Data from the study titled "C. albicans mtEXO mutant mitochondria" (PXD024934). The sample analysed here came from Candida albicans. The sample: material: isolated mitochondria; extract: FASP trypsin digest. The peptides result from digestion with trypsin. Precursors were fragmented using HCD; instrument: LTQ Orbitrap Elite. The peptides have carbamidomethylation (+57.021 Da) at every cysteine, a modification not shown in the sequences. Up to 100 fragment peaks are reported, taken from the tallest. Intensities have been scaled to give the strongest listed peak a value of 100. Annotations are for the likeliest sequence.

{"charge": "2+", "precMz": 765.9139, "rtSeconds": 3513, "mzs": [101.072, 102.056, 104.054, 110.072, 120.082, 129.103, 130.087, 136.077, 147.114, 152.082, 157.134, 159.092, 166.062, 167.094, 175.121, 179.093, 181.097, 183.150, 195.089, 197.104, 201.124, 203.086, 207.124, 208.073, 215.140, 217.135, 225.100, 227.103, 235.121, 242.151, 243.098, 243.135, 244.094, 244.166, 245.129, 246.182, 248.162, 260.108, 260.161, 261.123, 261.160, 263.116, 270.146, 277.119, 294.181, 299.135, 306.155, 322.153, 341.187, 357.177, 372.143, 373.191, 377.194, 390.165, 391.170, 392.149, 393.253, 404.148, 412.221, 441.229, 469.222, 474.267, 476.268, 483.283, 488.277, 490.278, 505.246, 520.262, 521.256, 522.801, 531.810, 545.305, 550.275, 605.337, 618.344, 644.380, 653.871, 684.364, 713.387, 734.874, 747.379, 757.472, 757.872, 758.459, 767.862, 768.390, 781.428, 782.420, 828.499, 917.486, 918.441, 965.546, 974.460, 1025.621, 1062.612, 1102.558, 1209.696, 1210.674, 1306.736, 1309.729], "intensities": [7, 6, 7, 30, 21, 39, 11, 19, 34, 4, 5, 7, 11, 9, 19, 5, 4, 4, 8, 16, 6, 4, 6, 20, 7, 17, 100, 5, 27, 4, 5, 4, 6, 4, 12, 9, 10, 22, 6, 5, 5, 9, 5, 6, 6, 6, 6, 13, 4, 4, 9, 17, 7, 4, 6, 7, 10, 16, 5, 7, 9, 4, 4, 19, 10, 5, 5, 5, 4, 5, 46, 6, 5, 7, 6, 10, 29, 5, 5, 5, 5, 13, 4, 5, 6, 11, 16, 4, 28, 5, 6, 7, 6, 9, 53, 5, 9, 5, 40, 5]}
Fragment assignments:
175.121	y1+ +R
474.267	y4+ +GIE
545.305	y5+ +A
644.380	y6+ +V
828.499	y8+ +AI
483.283	y9++ +H
1062.612	y10+ +P
531.810	y10++
1306.736	y12+ +PF
653.871	y12++
225.100	b2+ +SH
322.153	b3+ +P
469.222	b4+ +F
522.801	y10-H2O++
197.104	a2+
441.229	a4+
207.124	internal HP-CO
215.140	internal IE-CO
217.135	internal PF-CO
235.121	internal HP
242.151	internal AGI
243.135	internal IE
245.129	internal PF
102.056	immonium E
110.072	immonium H
120.082	immonium F
Top candidate: SHPFPHAIVAGIER (secure)
Intensity explained: 48%; Neutral mass: 1529.813 Da; Stretches of unproven order: S1-H2, A7-I8, G11-E13